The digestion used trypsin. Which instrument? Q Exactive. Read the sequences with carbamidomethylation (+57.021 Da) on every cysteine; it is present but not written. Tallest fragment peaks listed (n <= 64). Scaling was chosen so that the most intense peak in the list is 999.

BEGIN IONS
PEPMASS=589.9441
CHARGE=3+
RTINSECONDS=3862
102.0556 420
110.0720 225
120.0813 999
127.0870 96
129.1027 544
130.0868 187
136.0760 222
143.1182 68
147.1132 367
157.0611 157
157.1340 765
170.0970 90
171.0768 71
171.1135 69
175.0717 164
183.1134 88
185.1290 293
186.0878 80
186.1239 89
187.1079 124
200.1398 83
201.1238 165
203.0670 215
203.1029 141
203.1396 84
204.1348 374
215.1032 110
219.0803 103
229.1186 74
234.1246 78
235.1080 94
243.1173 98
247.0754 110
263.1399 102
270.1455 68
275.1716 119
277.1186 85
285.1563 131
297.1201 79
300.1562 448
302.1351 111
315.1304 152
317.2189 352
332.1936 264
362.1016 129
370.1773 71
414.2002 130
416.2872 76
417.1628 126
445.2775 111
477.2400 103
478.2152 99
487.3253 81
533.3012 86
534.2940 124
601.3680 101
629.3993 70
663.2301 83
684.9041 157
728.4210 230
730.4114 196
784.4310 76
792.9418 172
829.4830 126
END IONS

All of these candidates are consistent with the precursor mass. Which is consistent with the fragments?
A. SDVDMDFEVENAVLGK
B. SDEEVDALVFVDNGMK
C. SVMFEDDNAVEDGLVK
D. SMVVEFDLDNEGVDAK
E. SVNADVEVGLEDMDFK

Candidate A. b and y ions matched to peaks: 12 for A, 2 for B, 3 for C, 2 for D and 2 for E.

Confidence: near certain, 99%
Explained peaks: 120.0813 -> F immonium; 129.1027 -> y1-H2O+; 102.0556 -> E immonium; 204.1348 -> y2+; 147.1132 -> y1+; 317.2189 -> y3+; 203.0670 -> b2+; 730.4114 -> y7+; 130.0868 -> y1-NH3+; 175.0717 -> a2+; 315.1304 -> int(ENA); 285.1563 -> int(NAV); 414.2002 -> int(VENA); 362.1016 -> int(DMD); 417.1628 -> b4+; 829.4830 -> y8+; 187.1079 -> y2-NH3+; 302.1351 -> b3+; 601.3680 -> y6+; 186.1239 -> y2-H2O+; 663.2301 -> b6+; 487.3253 -> y5+; 297.1201 -> int(ENA-H2O); 416.2872 -> y4+
Likely also present: ALESPERPFLAILGGAK/3 at m/z 590.34, with 185.1290 -> b2+; 275.1716 -> y3+; 332.1936 -> y4+; 445.2775 -> y5+; 629.3993 -> y7+